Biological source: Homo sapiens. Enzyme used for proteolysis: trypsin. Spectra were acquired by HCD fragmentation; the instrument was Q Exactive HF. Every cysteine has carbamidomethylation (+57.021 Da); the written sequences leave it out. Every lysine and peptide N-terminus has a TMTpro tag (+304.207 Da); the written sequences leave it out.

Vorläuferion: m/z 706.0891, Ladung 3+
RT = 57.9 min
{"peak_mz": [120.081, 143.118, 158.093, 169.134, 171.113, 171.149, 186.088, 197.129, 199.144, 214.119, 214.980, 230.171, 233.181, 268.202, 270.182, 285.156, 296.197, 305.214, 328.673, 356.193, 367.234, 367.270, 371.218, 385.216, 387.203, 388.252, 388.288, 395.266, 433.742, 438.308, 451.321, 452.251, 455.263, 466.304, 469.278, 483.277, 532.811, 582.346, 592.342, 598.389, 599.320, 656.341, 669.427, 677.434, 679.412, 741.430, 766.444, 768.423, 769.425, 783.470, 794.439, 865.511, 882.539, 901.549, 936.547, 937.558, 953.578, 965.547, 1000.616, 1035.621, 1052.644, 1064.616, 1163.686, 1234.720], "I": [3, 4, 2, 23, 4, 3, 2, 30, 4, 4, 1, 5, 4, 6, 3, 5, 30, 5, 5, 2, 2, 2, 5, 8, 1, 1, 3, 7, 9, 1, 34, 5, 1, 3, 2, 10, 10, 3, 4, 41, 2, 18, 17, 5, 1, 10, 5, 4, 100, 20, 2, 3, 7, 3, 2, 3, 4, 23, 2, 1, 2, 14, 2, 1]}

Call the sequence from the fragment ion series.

The precursor at m/z 706.0891, charge 3+, has a neutral mass of 2115.245 Da.

The y ions, taken from the C-terminus, build up from water plus a proton (19.018):
y1 451.321: +432.303 = K(+304.21)
y2 598.389: +147.068 = F
y3 669.427: +71.038 = A
y4 783.470: +114.043 = N
y5 882.539: +99.069 = V
y6 953.578: +71.039 = A
y7 1052.644: +99.066 = V
Final y -> MH+: 1063.61 = an open gap

Beginning at a proton (1.007), read the b ions from the N-terminus:
b1 452.251: +451.244 = M(+15.99) with the terminal +304.21
b2 599.320: +147.069 = F
b3 656.341: +57.021 = G
b4 769.425: +113.084 = L/I
b6 965.547: +196.122 = a gap that could be P + V
b7 1064.616: +99.069 = V
b8 1163.686: +99.070 = V
b9 1234.720: +71.034 = A

Putting the steps together: M[+15.9949]FGL(196.122 Da)VVAVNAFK. This is not a full sequence. Leu and Ile weigh the same, so both are written L.

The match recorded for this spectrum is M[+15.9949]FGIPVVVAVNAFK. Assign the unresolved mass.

196.122: PV, 196.121 by calculation
Whole peptide: calculated 2115.241 Da, measured 2115.245.

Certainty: 0.99
Interpreted peaks: 451.321 -> y1; 598.389 -> y2; 669.427 -> y3; 783.470 -> y4; 882.539 -> y5; 953.578 -> y6; 1052.644 -> y7; 452.251 -> b1; 599.320 -> b2; 656.341 -> b3; 769.425 -> b4; 965.547 -> b6; 1064.616 -> b7; 1163.686 -> b8; 1234.720 -> b9; 766.444 -> y4-NH3; 865.511 -> y5-NH3; 936.547 -> y6-NH3; 1035.621 -> y7-NH3; 592.342 -> b3-CH4SO; 901.549 -> b6-CH4SO; 1000.616 -> b7-CH4SO; 741.430 -> a4; 937.558 -> a6; 143.118 -> int(GI-CO); 158.093 -> int(NA-CO); 169.134 -> int(PV-CO); 171.113 -> int(GI); 171.149 -> int(VV-CO); 186.088 -> int(NA); 197.129 -> int(PV); 199.144 -> int(VV); 214.119 -> int(VN); 270.182 -> int(VVA); 285.156 -> int(AVN); 296.197 -> int(PVV); 356.193 -> int(AVNA); 367.234 -> int(GIPV); 395.266 -> int(PVVV); 466.304 -> int(PVVVA); 120.081 -> immonium F; 305.214 -> tag ion